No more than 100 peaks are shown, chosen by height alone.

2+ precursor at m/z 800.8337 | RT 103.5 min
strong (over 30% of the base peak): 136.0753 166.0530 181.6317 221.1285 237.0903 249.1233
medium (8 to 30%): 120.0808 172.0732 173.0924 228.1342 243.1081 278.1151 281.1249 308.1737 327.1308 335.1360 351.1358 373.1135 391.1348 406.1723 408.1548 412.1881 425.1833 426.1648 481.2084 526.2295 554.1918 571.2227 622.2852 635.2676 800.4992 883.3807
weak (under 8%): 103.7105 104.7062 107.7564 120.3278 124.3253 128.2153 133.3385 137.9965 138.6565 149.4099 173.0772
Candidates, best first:
1) TFYNLEDFYGNAM[Oxidation]: 0.99
Molecular formula: C73H97N15O24S
Calculated mass: 1599.6552 Da
Error: -1.4 ppm
Matched intensity: 75%
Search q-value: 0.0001
Precursor neutral mass: 1599.653 Da
Peptide ends: one end was not made by the enzyme
Ions assigned: y1 (166.0530) | y2 (237.0903) | y3 (351.1358) | y4 (408.1548) | y5 (571.2227) | b2 (249.1233) | b3 (412.1881) | b4 (526.2295) | b7 (883.3807) | y2-CH4SO (173.0924) | y5-NH3 (554.1918) | b5-NH3 (622.2852) | a2 (221.1285) | GN internal (172.0732) | NL internal (228.1342) | GNA internal (243.1081) | YN internal (278.1151) | YGN internal (335.1360) | YGNA internal (406.1723) | FYN internal (425.1833) | DFY internal (426.1648) | Imm-F (120.0808) | Imm-Y (136.0753)

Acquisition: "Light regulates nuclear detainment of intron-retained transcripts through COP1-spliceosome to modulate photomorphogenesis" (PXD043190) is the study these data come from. The sample was obtained from Arabidopsis thaliana. Experimental condition: genotype: DCS1 overexpression (YFP tag); treatment: immunoprecipitation bait DCS1 (YFP tag). Protein cleavage by trypsin. Spectra from Orbitrap Fusion, fragmentation method HCD.